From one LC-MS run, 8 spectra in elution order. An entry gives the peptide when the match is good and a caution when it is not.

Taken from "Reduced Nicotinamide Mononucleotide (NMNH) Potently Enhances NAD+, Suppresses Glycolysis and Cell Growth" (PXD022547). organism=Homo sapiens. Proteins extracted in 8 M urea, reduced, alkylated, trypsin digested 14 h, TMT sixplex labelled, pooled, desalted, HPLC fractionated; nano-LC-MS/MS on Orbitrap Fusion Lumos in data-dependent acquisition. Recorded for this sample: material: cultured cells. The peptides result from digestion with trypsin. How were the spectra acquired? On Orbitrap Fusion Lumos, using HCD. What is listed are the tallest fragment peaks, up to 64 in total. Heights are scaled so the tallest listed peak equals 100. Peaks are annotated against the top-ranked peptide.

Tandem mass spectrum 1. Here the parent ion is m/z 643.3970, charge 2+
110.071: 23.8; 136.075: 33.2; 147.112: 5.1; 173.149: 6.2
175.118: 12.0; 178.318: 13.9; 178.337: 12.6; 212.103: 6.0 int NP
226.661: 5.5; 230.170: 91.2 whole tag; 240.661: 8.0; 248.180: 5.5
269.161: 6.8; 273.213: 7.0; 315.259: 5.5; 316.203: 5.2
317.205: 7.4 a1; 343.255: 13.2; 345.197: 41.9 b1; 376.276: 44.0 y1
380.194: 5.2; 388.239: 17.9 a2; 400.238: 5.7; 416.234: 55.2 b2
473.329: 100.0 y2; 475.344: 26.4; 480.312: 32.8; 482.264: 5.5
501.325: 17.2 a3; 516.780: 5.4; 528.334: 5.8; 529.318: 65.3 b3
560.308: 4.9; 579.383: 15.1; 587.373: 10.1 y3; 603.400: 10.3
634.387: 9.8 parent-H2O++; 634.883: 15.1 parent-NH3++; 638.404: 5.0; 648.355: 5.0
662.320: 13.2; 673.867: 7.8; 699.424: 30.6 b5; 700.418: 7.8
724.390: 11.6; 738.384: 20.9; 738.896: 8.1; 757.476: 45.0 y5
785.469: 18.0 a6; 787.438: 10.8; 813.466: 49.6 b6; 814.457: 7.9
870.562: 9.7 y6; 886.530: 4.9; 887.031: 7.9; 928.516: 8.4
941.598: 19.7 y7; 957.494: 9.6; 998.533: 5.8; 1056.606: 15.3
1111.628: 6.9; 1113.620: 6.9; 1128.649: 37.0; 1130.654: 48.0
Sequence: [TMT6plex]-DAILGNPK[TMT6plex]
Reliability: firm

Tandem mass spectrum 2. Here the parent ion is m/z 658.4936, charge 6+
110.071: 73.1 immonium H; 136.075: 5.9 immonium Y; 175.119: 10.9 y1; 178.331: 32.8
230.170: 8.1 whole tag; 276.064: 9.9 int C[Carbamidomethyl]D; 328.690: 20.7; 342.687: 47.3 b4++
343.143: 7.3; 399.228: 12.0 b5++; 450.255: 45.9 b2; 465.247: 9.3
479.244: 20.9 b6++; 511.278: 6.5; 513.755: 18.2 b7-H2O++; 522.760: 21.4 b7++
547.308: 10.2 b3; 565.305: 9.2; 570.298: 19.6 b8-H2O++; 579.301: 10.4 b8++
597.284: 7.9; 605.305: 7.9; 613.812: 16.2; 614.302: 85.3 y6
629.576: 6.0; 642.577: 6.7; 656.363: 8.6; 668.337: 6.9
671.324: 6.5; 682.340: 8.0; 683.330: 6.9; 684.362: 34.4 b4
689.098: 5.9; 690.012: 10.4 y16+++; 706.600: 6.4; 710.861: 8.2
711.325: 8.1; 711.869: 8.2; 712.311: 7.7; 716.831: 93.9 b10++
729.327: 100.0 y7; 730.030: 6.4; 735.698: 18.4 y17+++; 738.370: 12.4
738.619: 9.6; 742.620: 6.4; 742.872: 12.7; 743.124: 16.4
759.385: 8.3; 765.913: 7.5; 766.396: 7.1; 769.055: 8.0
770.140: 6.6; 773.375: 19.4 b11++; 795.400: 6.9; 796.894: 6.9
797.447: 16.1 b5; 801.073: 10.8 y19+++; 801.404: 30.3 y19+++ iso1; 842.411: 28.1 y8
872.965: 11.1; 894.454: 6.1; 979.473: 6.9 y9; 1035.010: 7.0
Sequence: [TMT6plex]-GYPHLC[Carbamidomethyl]SIC[Carbamidomethyl]DLPVHSNK[TMT6plex]EWSQHIN[Deamidated]GASHSR
Reliability: firm

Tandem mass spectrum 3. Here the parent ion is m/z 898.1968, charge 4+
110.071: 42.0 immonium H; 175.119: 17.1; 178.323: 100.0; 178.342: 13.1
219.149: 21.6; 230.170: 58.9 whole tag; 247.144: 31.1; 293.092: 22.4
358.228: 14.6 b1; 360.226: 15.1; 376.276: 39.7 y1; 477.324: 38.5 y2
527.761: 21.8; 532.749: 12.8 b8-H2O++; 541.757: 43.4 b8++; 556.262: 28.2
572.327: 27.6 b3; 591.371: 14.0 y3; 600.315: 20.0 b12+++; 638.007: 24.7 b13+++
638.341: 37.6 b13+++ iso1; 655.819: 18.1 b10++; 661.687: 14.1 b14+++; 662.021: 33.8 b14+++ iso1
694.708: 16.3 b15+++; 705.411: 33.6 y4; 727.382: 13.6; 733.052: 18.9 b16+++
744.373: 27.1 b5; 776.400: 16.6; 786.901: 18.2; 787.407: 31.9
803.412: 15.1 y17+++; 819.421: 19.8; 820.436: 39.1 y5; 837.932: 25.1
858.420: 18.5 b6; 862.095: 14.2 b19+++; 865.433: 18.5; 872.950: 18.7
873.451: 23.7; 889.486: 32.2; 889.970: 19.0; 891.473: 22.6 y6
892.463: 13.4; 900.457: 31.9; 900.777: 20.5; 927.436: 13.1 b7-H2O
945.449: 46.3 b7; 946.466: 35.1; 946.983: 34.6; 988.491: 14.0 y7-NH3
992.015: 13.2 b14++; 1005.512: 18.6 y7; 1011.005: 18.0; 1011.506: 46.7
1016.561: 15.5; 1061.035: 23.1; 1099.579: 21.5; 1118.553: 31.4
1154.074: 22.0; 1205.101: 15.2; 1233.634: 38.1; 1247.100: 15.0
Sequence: [TMT6plex]-QVDGDNSHVEMK[TMT6plex]LAVDEEENADNNTK[TMT6plex] as its M+1 isotope
Reliability: firm

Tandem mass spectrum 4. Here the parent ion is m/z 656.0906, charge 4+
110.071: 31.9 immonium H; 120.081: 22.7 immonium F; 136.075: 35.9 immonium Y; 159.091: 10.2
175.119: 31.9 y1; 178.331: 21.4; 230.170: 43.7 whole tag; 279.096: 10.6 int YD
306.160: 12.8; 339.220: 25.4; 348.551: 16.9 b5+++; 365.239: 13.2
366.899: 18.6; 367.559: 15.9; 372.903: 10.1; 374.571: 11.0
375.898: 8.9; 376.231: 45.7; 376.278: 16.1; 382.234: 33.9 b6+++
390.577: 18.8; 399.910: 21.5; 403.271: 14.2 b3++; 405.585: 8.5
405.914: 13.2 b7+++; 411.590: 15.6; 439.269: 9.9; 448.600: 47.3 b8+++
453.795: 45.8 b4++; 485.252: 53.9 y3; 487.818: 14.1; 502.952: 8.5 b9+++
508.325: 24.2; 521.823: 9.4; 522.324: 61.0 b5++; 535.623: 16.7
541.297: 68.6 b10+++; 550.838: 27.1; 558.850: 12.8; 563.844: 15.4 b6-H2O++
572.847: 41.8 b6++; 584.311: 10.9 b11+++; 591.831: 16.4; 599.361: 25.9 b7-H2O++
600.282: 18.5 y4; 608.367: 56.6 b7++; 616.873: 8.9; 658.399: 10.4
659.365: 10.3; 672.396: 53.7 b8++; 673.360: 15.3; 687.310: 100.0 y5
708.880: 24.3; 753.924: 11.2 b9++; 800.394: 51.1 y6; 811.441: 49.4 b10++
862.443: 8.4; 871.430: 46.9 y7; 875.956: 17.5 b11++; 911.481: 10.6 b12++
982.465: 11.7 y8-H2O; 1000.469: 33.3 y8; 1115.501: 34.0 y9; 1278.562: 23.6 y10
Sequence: [TMT6plex]-K[TMT6plex]AFTHTAQYDEAISDYFR
Reliability: firm

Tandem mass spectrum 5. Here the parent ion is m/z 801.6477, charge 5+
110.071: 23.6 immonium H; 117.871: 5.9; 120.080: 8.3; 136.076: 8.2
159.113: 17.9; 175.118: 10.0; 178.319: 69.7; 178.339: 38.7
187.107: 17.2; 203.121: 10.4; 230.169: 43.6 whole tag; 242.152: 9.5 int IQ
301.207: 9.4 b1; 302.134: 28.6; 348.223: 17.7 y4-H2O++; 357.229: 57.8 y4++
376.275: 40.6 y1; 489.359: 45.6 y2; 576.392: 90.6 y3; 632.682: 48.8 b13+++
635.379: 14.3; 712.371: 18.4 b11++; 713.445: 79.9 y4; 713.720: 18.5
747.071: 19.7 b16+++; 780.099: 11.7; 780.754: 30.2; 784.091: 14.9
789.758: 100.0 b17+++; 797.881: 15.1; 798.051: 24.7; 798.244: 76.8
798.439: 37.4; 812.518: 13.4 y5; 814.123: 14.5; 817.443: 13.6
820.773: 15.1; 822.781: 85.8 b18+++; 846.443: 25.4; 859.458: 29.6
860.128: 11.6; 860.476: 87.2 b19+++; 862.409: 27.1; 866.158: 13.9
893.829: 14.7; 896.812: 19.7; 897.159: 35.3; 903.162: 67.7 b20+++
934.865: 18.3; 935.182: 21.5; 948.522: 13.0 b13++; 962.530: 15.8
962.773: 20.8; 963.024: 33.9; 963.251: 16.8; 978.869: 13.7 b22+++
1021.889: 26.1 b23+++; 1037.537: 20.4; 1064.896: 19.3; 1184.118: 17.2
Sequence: [TMT6plex]-ASSSGSASK[TMT6plex]SDK[TMT6plex]DLETQVIQLNEQVHSLK[TMT6plex] as its M+1 isotope
Reliability: firm

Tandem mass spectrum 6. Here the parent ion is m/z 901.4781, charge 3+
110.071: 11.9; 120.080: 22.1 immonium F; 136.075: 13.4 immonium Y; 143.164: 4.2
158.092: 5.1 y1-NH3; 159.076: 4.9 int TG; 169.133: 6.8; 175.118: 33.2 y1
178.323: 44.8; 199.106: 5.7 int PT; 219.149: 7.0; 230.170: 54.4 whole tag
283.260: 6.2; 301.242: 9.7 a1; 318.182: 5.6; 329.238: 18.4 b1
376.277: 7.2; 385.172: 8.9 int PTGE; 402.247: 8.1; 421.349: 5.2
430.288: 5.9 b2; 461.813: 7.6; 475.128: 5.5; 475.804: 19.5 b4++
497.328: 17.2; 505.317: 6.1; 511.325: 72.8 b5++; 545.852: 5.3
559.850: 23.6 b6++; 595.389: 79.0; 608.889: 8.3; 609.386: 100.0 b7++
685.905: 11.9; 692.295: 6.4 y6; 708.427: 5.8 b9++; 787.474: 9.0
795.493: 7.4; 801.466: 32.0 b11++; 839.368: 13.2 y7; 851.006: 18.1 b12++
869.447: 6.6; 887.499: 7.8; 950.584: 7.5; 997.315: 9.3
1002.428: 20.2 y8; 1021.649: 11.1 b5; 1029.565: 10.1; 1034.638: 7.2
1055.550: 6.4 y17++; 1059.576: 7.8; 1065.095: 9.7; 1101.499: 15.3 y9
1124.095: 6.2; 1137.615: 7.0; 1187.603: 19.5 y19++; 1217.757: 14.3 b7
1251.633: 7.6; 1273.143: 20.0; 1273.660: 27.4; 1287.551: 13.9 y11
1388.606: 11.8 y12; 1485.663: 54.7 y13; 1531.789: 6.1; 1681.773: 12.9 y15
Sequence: [TMT6plex]-VTYK[TMT6plex]APVPTGEVYFAD[Dehydrated]SFDR
Reliability: speculative
Other possibilities: [TMT6plex]-VTYK[TMT6plex]APVPTGEVYFADSFD[Dehydrated]R, speculative; [TMT6plex]-VTYK[TMT6plex]APVPTGEVYFADS[Dehydrated]FDR, speculative

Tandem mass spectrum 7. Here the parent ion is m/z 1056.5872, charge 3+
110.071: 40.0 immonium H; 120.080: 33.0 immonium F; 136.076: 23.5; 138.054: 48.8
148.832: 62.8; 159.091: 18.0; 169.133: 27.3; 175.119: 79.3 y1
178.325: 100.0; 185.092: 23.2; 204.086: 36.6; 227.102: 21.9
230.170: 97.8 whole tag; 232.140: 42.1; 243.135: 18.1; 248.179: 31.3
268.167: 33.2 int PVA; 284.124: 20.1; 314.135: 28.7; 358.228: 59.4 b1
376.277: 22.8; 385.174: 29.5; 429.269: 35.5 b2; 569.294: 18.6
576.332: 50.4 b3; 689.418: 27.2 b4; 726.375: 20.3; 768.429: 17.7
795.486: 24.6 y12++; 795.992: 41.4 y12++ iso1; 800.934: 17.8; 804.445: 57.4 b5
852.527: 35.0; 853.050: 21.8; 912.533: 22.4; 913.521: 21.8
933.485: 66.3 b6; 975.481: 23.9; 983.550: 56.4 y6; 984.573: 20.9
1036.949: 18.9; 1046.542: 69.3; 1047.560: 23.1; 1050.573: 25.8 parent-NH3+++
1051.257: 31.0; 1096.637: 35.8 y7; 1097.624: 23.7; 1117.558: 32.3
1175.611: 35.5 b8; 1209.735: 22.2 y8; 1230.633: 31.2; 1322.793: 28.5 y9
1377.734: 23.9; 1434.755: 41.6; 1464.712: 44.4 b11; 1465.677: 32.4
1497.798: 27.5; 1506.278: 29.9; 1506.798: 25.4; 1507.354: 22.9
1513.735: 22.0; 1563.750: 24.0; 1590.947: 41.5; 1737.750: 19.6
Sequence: [TMT6plex]-QAFLDELESSDLPVALLLAQHK[TMT6plex]DR as its M+1 isotope
Reliability: firm

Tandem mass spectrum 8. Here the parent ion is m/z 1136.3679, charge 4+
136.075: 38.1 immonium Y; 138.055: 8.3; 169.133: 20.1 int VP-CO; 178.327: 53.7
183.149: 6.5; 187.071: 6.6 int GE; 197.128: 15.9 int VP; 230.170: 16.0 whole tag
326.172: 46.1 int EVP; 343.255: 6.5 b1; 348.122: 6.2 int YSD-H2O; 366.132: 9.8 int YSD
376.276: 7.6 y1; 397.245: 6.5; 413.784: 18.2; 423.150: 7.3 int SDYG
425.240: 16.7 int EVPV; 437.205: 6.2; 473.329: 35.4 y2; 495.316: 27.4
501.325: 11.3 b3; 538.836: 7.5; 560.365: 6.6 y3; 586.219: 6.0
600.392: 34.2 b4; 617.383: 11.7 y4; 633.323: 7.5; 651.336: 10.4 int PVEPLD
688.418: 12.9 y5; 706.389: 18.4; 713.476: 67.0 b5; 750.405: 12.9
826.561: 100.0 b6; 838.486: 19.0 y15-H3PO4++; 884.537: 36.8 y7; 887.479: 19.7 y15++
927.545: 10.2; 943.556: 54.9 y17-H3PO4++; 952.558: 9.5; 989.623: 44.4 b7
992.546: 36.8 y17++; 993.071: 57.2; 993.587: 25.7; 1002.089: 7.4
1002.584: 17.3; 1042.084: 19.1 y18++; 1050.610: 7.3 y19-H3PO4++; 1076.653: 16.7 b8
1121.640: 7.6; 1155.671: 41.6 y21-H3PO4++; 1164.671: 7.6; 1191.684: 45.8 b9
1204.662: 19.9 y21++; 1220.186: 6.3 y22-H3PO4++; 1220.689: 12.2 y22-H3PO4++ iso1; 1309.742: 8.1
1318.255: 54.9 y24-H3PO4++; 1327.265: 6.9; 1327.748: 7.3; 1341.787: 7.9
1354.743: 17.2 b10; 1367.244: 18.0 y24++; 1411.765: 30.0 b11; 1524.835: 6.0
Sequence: [TMT6plex]-LASVLLYSDYGIGEVPVEPLDVPLPSTIRPAS[Phospho]PVAGSPK[TMT6plex]
Reliability: good